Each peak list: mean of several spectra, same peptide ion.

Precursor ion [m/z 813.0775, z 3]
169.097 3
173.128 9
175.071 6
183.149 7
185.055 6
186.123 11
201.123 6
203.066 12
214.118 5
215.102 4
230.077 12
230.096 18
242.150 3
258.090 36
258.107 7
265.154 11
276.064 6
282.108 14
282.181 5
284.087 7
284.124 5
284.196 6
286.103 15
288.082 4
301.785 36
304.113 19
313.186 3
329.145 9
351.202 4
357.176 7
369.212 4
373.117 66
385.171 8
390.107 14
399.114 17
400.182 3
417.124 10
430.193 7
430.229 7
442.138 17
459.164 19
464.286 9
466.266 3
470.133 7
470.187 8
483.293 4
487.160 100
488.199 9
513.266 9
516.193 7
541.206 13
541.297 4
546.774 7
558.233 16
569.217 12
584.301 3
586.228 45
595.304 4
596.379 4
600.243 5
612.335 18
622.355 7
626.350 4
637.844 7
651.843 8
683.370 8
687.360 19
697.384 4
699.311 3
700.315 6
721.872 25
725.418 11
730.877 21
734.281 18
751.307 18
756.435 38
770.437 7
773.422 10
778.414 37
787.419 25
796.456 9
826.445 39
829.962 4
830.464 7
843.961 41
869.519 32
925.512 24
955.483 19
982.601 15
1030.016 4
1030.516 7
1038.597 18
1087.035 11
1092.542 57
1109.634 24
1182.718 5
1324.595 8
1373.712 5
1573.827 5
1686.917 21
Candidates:
1. VGVEAVREDHPLASLLPC[Carbamidomethyl]DNVF, 0.90
Cleavages seen: 10 of 21
Taxon: Escherichia coli
Order taken from the database: V1-D9, P17-D19, V21-F22
Peak identities:
265.154 → y2
751.307 → y6
955.483 → b9
1092.542 → b10
546.774 → b10++
595.304 → b11++
651.843 → b12++
1373.712 → b13
687.360 → b13++
730.877 → b14++
1573.827 → b15
787.419 → b15++
1686.917 → b16
843.961 → b16++
1030.016 → b19++
1087.035 → b20++
734.281 → y6-NH3
721.872 → b14-H2O++
778.414 → b15-H2O++
282.181 → internal PLA
329.145 → internal DNV
357.176 → internal GVEA
369.212 → internal PLAS
373.117 → internal PC[Carbamidomethyl]D
390.107 → internal C[Carbamidomethyl]DN
487.160 → internal PC[Carbamidomethyl]DN
586.228 → internal PC[Carbamidomethyl]DNV
1030.516 → b19++ iso1

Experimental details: The sample analysed here came from Escherichia coli. Note that fragmentation was by HCD.